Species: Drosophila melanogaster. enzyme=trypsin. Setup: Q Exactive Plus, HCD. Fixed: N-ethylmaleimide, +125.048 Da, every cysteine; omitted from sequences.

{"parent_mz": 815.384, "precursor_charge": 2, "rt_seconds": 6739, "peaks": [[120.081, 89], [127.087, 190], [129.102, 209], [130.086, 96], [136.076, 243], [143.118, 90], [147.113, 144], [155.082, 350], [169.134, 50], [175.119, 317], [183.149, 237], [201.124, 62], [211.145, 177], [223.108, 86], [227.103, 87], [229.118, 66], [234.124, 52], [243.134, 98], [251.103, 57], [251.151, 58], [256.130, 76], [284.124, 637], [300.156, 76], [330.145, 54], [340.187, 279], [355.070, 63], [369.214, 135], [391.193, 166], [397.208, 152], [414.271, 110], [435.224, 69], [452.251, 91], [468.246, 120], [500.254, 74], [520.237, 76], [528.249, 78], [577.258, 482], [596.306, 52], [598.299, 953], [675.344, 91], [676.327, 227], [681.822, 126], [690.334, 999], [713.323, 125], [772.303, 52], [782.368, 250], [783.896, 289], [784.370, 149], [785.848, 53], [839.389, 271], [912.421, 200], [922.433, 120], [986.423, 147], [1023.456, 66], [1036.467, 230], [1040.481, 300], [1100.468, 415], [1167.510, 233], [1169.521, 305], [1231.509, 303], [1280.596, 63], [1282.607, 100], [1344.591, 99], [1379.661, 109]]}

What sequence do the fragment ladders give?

The 2+ precursor ion, m/z 815.384, has neutral mass 1628.753 Da.

We read the y series from the C-terminus, starting from water plus a proton (19.018):
y1 175.119: +156.101 = R
y 598.299: +423.180 = an open gap
y 713.323: +115.024 = D
y 784.370: +71.047 = A
y 912.421: +128.051 = Q
y 1040.481: +128.060 = Q
y 1169.521: +129.040 = E
y 1282.607: +113.086 = L/I
y 1379.661: +97.054 = P
Mass difference, last y ion to MH+: 250.10 = maybe S + Y; order not shown

Reading, N- to C-terminus: <250.10>PLEQQAD<423.180>R (unresolved stretches are given as masses). Mass does not tell L from I, so L stands for either.

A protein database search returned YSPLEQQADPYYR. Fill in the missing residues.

YS weighs 250.095, for the gap of 250.10.
PYY weighs 423.179, for the gap of 423.180.
Peptide mass: 1628.747 Da (calculated).

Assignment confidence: 99%
Peak annotations:
175.119,y1
598.299,y4
713.323,y5
784.370,y6
912.421,y7
1040.481,y8
1169.521,y9
1282.607,y10
1379.661,y11
690.334,y11++
251.103,b2
1023.456,y8-NH3
681.822,y11-NH3++
330.145,b3-H2O
223.108,a2
340.187,int PLE
468.246,int PLEQ
596.306,int PLEQQ
136.076,immonium Y
Another precursor seems to contribute: GPELMNM[Oxidation]YVGESER/2 at m/z 814.36, with b2 155.082, b3 284.124, y3 391.193, b4 397.208, y4 520.237, b5 528.249, y5 577.258, y6 676.327, y7 839.389, y8 986.423, y9 1100.468, y10 1231.509, y11 1344.591